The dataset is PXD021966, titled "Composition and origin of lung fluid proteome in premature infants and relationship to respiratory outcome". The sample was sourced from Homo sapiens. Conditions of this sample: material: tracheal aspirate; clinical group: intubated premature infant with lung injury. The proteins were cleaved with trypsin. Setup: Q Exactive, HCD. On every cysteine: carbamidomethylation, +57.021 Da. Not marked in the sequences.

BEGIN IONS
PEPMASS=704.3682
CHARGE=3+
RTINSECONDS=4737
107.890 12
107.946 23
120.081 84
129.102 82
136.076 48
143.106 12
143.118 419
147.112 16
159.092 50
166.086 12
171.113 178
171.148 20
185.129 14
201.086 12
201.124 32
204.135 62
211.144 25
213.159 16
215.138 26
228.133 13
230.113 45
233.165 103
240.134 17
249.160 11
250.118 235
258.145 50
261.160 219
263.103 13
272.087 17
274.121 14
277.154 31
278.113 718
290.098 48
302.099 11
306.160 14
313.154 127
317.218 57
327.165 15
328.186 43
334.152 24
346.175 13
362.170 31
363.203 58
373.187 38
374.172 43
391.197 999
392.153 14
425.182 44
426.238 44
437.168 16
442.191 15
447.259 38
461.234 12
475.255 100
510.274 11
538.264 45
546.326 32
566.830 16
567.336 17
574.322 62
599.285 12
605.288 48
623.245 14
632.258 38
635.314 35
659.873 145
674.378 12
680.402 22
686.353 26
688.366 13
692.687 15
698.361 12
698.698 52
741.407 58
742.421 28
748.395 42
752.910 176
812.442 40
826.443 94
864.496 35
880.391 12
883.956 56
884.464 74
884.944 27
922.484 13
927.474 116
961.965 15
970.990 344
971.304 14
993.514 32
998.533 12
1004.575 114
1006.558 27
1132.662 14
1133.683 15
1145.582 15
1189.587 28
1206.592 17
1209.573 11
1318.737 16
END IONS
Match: GLSSDFWGEKPNLSYIIGK, probability 99%
Calculated monoisotopic mass: 2110.0735 Da | Error: +4.4 ppm | Explained intensity: 37% | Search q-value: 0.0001 | Protein: Complement C3 (C3, P01024) | Location: 1606-1624 | Protein's organism: Homo sapiens | Precursor neutral mass: 2110.083 Da
Peak labels: 147.112 = y1, 204.135 = y2, 317.218 = y3, 680.402 = y6, 1004.575 = y9, 1132.662 = y10, 1318.737 = y12, 659.873 = y12++, 752.910 = y13++, 826.443 = y14++, 883.956 = y15++, 927.474 = y16++, 970.990 = y17++, 171.113 = b2, 258.145 = b3, 129.102 = y1-H2O, 240.134 = b3-H2O, 327.165 = b4-H2O, 442.191 = b5-H2O, 143.118 = a2, 698.361 = p-H2O+++, 272.087 = int. SSD-H2O, 290.098 = int. SSD, 437.168 = int. SSDF, 447.259 = int. YIIG, 688.366 = int. PNLSYI, 120.081 = immonium F, 136.076 = immonium Y, 159.092 = immonium W, 884.464 = y15++ isotope